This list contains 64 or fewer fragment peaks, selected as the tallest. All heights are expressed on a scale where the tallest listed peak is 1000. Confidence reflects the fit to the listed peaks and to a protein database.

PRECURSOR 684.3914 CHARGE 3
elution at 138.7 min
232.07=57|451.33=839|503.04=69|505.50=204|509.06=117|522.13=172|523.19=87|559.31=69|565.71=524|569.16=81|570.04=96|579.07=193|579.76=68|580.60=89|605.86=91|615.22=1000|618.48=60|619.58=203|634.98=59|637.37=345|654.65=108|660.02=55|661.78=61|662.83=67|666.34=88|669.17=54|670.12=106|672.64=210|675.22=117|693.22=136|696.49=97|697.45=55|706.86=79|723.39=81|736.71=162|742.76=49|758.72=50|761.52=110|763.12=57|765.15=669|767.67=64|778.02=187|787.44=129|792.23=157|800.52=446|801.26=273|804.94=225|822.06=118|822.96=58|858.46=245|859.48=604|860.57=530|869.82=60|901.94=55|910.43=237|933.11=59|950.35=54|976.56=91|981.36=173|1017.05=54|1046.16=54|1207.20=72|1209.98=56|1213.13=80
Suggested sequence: (+304.21)-ELLNGADLVENGAK(+304.21) (confidence 90%)
Mods: a TMTpro tag on the N-terminus and a TMTpro tag on K14; Elemental formula: C77[13C]14H153N19[15N]4O29; Theoretical neutral mass: 2050.1556 Da; Precursor mass error: -1.6 ppm; Explained intensity: 42%; Backbone bonds with an ion: 7 of 13; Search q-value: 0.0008; Residues the ladder does not order: E1-L3, N4-L8
Peak annotations:
232.07=57 [unassigned]|451.33=839 [y1+]|503.04=69 [unassigned]|505.50=204 [unassigned]|509.06=117 [unassigned]|522.13=172 [y2+]|523.19=87 [unassigned]|559.31=69 [unassigned]|565.71=524 [b8++]|569.16=81 [unassigned]|570.04=96 [unassigned]|579.07=193 [y3+]|579.76=68 [unassigned]|580.60=89 [unassigned]|605.86=91 [unassigned]|615.22=1000 [b9++]|618.48=60 [unassigned]|619.58=203 [unassigned]|634.98=59 [unassigned]|637.37=345 [unassigned]|654.65=108 [unassigned]|660.02=55 [unassigned]|661.78=61 [unassigned]|662.83=67 [unassigned]|666.34=88 [unassigned]|669.17=54 [unassigned]|670.12=106 [unassigned]|672.64=210 [unassigned]|675.22=117 [y4-H2O+]|693.22=136 [y4+]|696.49=97 [y11++]|697.45=55 [unassigned]|706.86=79 [unassigned]|723.39=81 [unassigned]|736.71=162 [b11++]|742.76=49 [unassigned]|758.72=50 [unassigned]|761.52=110 [unassigned]|763.12=57 [unassigned]|765.15=669 [b12++]|767.67=64 [unassigned]|778.02=187 [unassigned]|787.44=129 [unassigned]|792.23=157 [unassigned]|800.52=446 [b13++ or y13-H2O++]|801.26=273 [unassigned]|804.94=225 [unassigned]|822.06=118 [y5+]|822.96=58 [y5+ isotope]|858.46=245 [unassigned]|859.48=604 [unassigned]|860.57=530 [unassigned]|869.82=60 [unassigned]|901.94=55 [unassigned]|910.43=237 [unassigned]|933.11=59 [unassigned]|950.35=54 [unassigned]|976.56=91 [unassigned]|981.36=173 [unassigned]|1017.05=54 [unassigned]|1046.16=54 [unassigned]|1207.20=72 [unassigned]|1209.98=56 [unassigned]|1213.13=80 [unassigned]

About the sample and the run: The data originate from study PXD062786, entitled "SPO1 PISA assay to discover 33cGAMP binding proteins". Species: Bacillus phage SPO1. Cleaved with trypsin. Fragment spectra were generated by CID and measured on Orbitrap Eclipse. Fragment tolerance: 0.5 m/z.